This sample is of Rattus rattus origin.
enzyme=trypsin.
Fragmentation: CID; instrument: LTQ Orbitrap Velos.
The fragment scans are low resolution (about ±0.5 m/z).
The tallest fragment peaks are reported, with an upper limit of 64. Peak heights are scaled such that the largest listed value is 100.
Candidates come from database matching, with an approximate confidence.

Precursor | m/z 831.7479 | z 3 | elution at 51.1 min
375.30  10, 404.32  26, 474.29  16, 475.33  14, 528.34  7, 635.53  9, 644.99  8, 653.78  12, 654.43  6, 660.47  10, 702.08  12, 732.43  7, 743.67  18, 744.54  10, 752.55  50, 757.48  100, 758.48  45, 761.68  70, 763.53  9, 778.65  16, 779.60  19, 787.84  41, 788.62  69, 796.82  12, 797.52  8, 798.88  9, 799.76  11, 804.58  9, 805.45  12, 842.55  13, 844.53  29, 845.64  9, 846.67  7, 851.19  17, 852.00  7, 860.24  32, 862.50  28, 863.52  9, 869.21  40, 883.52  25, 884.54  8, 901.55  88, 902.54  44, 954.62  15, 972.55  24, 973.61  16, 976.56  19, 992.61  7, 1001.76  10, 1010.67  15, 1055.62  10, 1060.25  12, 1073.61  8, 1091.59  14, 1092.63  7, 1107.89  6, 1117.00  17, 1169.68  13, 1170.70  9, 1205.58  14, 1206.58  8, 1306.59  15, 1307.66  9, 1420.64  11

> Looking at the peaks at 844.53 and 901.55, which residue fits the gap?
Taking the difference yields 57.02, in agreement with glycine (G), residue mass 57.02.

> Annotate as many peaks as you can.
375.30 is y3; 404.32 is b1; 474.29 is y4; 528.34 is y11-H2O^2+; 635.53 is b3; 644.99 is y13^2+; 660.47 is y6; 702.08 is y14^2+ or b10-H2O^2+; 752.55 is b11-H2O^2+; 757.48 is y7; 758.48 is y7 isotope; 761.68 is b11^2+; 763.53 is b4; 787.84 is b12-H2O^2+; 796.82 is b12^2+; 844.53 is y8; 845.64 is y8 isotope; 860.24 is b14-H2O^2+; 862.50 is b5; 863.52 is b5 isotope; 869.21 is b14^2+; 883.52 is y9-H2O; 884.54 is y9-H2O isotope; 901.55 is y9; 902.54 is y9 isotope; 972.55 is y10; 973.61 is y10 isotope; 976.56 is b6; 1010.67 is b17^2+; 1055.62 is y11-H2O; 1060.25 is b18^2+; 1091.59 is b7; 1092.63 is b7 isotope; 1205.58 is b8; 1206.58 is b8 isotope; 1306.59 is b9; 1307.66 is b9 isotope; 1420.64 is b10

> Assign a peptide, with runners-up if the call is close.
{"[iTRAQ8plex]-VAC[Carbamidomethyl]QVNDNTNTAGSPGEVLSR": "99%"}

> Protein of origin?
Transformation/transcription domain-associated protein (Trrap, A0ABK0M266, Rattus norvegicus), residues 2110 to 2130; it is shared, with other genes numbering 1.

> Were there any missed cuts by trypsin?
Missed sites: 0.